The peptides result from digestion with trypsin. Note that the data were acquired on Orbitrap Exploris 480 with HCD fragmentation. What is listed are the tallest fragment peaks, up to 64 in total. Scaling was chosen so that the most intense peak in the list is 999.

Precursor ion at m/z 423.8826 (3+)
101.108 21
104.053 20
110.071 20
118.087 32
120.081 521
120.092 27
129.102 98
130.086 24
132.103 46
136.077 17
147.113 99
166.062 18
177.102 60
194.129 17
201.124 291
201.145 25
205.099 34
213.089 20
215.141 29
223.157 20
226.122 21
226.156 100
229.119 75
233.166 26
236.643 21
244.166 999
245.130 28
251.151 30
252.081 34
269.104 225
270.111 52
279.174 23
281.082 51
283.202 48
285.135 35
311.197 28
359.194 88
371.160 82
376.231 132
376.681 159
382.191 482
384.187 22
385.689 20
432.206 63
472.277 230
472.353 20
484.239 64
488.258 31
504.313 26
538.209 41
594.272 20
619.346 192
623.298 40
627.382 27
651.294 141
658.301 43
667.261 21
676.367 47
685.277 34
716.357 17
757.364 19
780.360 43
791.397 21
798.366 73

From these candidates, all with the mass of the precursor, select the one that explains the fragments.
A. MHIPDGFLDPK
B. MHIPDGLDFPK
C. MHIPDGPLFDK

Option A, MHIPDGFLDPK. The number of matched b and y ions is 13 for A, 9 for B and 8 for C.

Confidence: very high
Ion assignments: imm. K = 101.108, imm. M = 104.053, imm. H = 110.071, imm. F = 120.081, y1-H2O = 129.102, y1-NH3 = 130.086, y1 = 147.113, GF-CO internal = 177.102, LD-CO internal = 201.124, GF internal = 205.099, PD internal = 213.089, HI-CO internal = 223.157, y2-H2O = 226.156, LD internal = 229.119, y4++ = 236.643, y2 = 244.166, HI internal = 251.151, b2 = 269.104, PDG internal = 270.111, y3 = 359.194, b3 = 382.191, y4 = 472.277, b5 = 594.272, y5 = 619.346, a6 = 623.298, b6 = 651.294, y6 = 676.367, y7 = 791.397, b7 = 798.366